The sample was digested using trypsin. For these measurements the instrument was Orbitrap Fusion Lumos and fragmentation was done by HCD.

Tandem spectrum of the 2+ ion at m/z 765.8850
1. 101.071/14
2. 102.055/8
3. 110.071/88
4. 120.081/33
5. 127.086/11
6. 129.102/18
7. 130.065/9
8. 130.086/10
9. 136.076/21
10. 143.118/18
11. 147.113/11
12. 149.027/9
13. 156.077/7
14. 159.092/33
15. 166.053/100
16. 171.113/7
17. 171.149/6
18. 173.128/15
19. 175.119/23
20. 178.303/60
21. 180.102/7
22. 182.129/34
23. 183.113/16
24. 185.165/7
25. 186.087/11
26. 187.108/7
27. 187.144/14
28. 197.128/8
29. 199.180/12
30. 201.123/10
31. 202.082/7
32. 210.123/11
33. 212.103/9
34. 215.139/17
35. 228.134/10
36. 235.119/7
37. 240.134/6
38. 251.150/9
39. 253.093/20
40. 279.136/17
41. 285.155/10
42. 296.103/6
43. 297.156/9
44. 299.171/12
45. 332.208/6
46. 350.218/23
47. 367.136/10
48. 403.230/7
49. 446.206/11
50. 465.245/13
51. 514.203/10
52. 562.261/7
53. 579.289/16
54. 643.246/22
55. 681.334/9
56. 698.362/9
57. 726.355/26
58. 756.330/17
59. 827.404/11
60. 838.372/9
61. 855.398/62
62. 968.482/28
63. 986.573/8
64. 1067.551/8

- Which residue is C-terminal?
  Methionine, written M.

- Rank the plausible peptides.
  #1 VLHDNFEIVQGLM(+15.99) - 99%

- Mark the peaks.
  166.053: y1 | 279.136: y2 | 350.218: b3 | 465.245: b4 | 579.289: b5 | 726.355: b6 | 855.398: b7 | 968.482: b8 | 1067.551: b9 | 215.139: y2-CH4SO | 446.206: y4-H2O | 332.208: b3-H2O | 562.261: b5-NH3 | 838.372: b7-NH3 | 185.165: a2 | 698.362: a6 | 827.404: a7 | 143.118: internal-GL-CO | 171.113: internal-GL | 186.087: internal-QG | 228.134: internal-VQ | 251.150: internal-LH | 253.093: internal-HD | 285.155: internal-VQG | 299.171: internal-QGL | 367.136: internal-HDN | 514.203: internal-HDNF | 101.071: imm. Q | 102.055: imm. E | 110.071: imm. H | 120.081: imm. F

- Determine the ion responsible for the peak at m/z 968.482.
  m/z 968.482: b8, the first 8 residues (VLHDNFEI), charge 1+.

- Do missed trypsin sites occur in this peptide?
  No missed sites.

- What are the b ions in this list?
  b3, b4, b5, b6, b7, b8 and b9.

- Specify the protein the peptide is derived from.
  Glyceraldehyde-3-phosphate dehydrogenase (GAPDH, J7H926), residues 160 to 172; number of other genes with the same peptide: 3.